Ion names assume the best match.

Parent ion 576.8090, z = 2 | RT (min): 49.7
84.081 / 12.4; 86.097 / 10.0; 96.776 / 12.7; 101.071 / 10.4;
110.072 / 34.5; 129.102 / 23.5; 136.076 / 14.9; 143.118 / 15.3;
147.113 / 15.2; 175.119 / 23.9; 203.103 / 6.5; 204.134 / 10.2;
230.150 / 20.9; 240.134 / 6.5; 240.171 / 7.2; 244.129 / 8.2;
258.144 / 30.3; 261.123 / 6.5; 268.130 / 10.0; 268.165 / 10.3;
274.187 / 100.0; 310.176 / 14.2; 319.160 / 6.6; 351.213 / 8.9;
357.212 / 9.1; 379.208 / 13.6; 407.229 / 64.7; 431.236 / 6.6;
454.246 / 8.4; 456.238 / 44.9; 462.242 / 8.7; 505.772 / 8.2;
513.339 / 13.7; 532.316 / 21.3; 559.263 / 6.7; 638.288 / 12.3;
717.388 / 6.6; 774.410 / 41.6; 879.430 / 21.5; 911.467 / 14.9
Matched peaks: 175.119 y(1), 274.187 y(2), 717.388 y(6), 774.410 y(7), 911.467 y(8), 456.238 y(8)^2, 505.772 y(9)^2, 379.208 b(4), 879.430 b(9), 351.213 a(4), 101.071 immonium Q, 110.072 immonium H
Possible identities: {"AAVHGQVTDVR": "99%"}
Modified residues: none
Error: -1.1 ppm
Share of listed intensity explained: 46%
Cleavages seen: 6 of 10
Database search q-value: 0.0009
Neutral mass: 1151.603 Da
Order not shown by the fragments: Q6-D9

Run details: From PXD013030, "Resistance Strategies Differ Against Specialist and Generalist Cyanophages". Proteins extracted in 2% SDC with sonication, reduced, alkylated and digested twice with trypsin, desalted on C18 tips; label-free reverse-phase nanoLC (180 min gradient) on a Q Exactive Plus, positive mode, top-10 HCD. Recorded for this sample: organism: Synechococcus; treatment: cyanophage infection. Digestion of the proteins employed trypsin. Fragmentation: HCD.